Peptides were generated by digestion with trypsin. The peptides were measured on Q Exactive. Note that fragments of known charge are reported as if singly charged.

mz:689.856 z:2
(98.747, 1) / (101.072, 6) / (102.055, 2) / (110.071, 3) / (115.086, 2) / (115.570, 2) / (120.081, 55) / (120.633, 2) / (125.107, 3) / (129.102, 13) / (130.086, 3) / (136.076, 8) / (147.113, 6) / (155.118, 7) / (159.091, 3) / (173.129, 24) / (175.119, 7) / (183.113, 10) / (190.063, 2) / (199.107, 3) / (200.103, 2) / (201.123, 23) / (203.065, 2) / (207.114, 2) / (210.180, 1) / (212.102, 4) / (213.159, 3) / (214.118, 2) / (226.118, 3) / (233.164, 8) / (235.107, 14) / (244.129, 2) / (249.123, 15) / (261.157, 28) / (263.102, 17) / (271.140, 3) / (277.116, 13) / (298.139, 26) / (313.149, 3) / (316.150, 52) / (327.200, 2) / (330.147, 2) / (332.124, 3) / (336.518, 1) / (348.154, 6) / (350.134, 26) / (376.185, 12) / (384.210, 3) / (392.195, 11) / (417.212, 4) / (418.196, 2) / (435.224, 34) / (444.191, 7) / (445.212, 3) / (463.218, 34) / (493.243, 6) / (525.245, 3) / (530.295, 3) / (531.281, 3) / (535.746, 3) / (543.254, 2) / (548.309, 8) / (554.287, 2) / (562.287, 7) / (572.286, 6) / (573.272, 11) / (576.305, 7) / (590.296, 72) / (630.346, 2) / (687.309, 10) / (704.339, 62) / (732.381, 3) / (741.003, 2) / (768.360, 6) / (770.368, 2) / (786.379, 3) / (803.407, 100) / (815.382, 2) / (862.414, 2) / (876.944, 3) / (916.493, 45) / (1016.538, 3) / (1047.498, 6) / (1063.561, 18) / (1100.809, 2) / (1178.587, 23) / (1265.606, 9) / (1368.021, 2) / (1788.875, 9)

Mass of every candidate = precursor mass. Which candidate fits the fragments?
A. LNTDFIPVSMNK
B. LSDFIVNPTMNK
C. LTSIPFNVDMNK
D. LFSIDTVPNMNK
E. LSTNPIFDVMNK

B: LSDFIVNPTMNK. Looking at matched b and y ions, we get 4 for A, 14 for B, 4 for C, 6 for D and 6 for E.

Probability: 0.99
Fragment matches:
803.407  y7+
590.296  y5+
704.339  y6+
120.081  immonium F
316.150  b3+
916.493  y8+
435.224  a4+
463.218  b4+
261.157  y2+
298.139  b3-H2O+
350.134  SDF internal
173.129  a2+
201.123  b2+
1178.587  y10+
1063.561  y9+
263.102  DF internal
235.107  DF-CO internal
129.102  y1-H2O+
376.185  DFI internal
573.272  y5-NH3+
392.195  y3+
183.113  b2-H2O+
687.309  y6-NH3+
548.309  a5+
576.305  b5+
444.191  NPTM internal
147.113  y1+
572.286  y5-H2O+
493.243  y4+
212.102  NP internal
199.107  PT internal
445.212  b4-H2O+
130.086  y1-NH3+
213.159  IV internal
786.379  y7-NH3+
313.149  NPT internal
332.124  SDF-H2O internal
244.129  y2-NH3+
214.118  VN internal
327.200  IVN internal
203.065  SD internal
330.147  PTM internal